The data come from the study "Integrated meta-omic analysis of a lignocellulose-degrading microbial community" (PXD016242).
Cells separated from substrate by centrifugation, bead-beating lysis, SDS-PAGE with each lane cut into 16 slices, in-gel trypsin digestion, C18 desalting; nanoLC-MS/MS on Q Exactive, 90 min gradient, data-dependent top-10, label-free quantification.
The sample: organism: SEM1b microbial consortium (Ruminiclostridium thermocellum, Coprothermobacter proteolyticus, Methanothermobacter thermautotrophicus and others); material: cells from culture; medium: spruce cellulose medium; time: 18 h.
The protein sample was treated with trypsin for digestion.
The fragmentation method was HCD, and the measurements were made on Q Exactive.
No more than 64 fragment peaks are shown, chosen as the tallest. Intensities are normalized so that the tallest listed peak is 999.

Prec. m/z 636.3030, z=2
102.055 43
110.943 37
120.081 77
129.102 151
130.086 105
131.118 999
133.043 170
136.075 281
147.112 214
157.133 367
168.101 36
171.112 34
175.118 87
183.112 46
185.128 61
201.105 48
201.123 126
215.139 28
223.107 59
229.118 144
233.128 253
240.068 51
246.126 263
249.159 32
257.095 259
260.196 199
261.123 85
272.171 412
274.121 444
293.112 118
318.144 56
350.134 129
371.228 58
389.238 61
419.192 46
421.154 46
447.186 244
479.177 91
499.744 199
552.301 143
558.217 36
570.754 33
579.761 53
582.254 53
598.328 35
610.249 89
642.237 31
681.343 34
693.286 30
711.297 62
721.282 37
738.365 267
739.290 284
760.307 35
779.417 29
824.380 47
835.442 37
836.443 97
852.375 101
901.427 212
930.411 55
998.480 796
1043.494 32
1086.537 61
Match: IC[+57.0215]PYGEYEIK (high)
Modifications: carbamidomethylation on C2; Backbone bonds with an ion: 9 of 9; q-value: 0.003; Measured neutral mass: 1270.591 Da; Order taken from the database: none
Assigned peaks: imm E 102.055 | y1-H2O 129.102 | y1-NH3 130.086 | imm C(cam) 133.043 | imm Y 136.075 | y1 147.112 | a2 246.126 | y2 260.196 | b2 274.121 | int PYG 318.144 | int YGE 350.134 | y3-H2O 371.228 | y3 389.238 | int C[+57.0215]PY 421.154 | int PYGE 447.186 | int GEYE 479.177 | y8^2 499.744 | y4 552.301 | y9-H2O^2 570.754 | y9^2 579.761 | int PYGEY 610.249 | y5 681.343 | y6 738.365 | int PYGEYE 739.290 | y7 901.427 | y8 998.480